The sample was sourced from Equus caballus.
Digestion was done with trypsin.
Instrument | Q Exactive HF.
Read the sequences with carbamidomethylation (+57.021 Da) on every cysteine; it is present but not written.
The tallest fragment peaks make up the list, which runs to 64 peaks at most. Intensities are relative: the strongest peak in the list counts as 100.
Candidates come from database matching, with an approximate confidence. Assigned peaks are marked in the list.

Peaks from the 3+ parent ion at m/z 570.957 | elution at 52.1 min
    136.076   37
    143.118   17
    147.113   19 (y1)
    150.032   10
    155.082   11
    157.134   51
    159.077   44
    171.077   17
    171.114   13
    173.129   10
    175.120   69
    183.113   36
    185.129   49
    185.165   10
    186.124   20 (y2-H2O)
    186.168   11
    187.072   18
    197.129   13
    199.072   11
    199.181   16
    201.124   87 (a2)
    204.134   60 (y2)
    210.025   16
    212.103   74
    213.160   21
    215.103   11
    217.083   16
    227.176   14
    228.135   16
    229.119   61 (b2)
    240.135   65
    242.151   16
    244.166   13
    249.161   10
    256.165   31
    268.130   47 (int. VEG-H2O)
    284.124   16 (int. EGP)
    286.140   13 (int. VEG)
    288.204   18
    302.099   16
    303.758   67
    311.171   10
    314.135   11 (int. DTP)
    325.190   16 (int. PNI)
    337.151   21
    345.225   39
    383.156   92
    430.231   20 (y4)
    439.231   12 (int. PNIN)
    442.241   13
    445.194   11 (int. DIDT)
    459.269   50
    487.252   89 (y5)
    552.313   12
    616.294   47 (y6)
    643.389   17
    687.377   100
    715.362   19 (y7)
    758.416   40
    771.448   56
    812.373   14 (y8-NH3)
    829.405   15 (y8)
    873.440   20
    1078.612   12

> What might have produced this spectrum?
LDIDTPNINVEGPEGK - very high, 99%

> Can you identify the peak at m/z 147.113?
m/z 147.113 = y1; the last residue (K), charge 1+.